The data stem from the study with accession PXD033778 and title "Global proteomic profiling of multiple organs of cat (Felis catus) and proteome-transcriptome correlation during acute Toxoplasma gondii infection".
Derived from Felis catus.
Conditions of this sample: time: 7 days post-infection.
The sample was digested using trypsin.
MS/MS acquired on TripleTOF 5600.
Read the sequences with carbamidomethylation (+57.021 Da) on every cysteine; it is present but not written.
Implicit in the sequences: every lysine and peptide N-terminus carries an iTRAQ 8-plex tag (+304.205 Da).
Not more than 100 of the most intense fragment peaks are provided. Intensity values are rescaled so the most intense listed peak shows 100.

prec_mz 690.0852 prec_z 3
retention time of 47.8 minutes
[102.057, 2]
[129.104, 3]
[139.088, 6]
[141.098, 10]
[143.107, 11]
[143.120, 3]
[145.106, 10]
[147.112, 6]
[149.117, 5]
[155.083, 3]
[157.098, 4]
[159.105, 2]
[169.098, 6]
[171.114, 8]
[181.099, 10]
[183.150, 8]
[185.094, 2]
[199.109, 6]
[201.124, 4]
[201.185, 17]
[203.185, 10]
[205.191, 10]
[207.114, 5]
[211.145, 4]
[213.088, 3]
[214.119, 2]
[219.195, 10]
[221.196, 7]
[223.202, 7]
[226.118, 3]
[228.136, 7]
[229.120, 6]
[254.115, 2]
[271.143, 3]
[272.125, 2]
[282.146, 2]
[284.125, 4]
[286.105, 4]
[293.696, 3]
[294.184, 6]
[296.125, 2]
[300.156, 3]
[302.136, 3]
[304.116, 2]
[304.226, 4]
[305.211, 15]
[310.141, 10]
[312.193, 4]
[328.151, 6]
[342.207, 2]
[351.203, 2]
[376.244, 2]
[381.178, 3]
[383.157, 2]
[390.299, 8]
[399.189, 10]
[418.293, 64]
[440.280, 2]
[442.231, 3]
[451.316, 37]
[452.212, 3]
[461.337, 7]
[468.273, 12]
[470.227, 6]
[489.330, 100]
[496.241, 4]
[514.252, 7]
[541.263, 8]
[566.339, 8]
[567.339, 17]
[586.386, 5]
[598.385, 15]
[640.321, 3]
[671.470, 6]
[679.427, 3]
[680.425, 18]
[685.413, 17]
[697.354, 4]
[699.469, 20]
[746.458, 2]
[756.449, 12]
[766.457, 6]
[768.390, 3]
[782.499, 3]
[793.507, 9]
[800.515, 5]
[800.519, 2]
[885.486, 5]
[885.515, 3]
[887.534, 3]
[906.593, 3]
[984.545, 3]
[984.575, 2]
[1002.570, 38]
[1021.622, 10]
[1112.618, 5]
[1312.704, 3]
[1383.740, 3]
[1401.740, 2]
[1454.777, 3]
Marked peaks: 451.316 y1, 566.339 y2, 679.427 y3, 766.457 y4, 468.273 b1, 567.339 b2, 680.425 b3, 793.507 b4, 906.593 b5, 1021.622 b6, 305.211 cleaved tag
Best hit: YVIILDPAISIDK
Confidence: 99%
Competing matches: nothing close
Elemental formula: C83[13C]14H162N20[15N]2O26
Calculated mass: 2067.2441 Da
Precursor error: -5.0 ppm
Intensity explained: 17%
Cleavages seen: 10 of 12
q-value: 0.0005
Protein: P-type domain-containing protein (SI, A0ABI7WVT0)
Protein positions: 424-436
Precursor neutral mass: 2067.234 Da
Order not fixed by the main ion series: P7-I9